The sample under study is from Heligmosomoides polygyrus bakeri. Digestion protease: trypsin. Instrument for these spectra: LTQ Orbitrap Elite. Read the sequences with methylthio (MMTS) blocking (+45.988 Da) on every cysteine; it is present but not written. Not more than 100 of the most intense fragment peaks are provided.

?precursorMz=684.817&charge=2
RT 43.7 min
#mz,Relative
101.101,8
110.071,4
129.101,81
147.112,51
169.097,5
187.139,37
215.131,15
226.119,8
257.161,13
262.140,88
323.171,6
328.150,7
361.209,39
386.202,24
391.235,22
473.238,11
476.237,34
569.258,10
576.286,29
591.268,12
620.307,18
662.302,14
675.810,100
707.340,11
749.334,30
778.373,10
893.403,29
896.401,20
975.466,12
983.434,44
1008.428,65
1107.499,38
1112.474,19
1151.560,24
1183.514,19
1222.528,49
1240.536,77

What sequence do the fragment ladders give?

Precursor m/z 684.817 at 2+ works out to 1367.619 Da neutral mass.

y series, C-terminal residue first, counted from water plus a proton (19.018):
y1 147.112: +128.094 = K
y2 262.140: +115.028 = D
y3 361.209: +99.069 = V
y4 476.237: +115.028 = D
y5 591.268: +115.031 = D
y6 662.302: +71.034 = A
y7 749.334: +87.032 = S
y8 896.401: +147.067 = F
y9 983.434: +87.033 = S
y10 1112.474: +129.040 = E
y11 1183.514: +71.040 = A
y12 1240.536: +57.022 = G
Subtract the last y ion from the whole peptide (MH+): 128.09 = K

Stepping through the b ions from the N-terminus, beginning from a proton (1.007):
b 257.161: +256.154 = tentatively K + Q, order unknown
b 386.202: +129.041 = E
b 473.238: +87.036 = S
b 620.307: +147.069 = F
b 707.340: +87.033 = S
b 778.373: +71.033 = A
b 893.403: +115.030 = D
b 1008.428: +115.025 = D
b 1107.499: +99.071 = V
b 1222.528: +115.029 = D
Step from the last b ion to MH+ less water: 128.09 = K

Match: KGAESFSADDVDK, calculated mass 1367.620 Da.

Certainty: confident, 99%
Peaks accounted for: 147.112 y1, 169.097 b2-NH3, 257.161 b3, 262.140 y2, 361.209 y3, 386.202 b4, 473.238 b5, 476.237 y4, 591.268 y5, 620.307 b6, 662.302 y6, 675.810 prec-H2O^2, 707.340 b7, 749.334 y7, 778.373 b8, 893.403 b9, 896.401 y8, 983.434 y9, 1008.428 b10, 1107.499 b11, 1112.474 y10, 1183.514 y11, 1222.528 b12, 1240.536 y12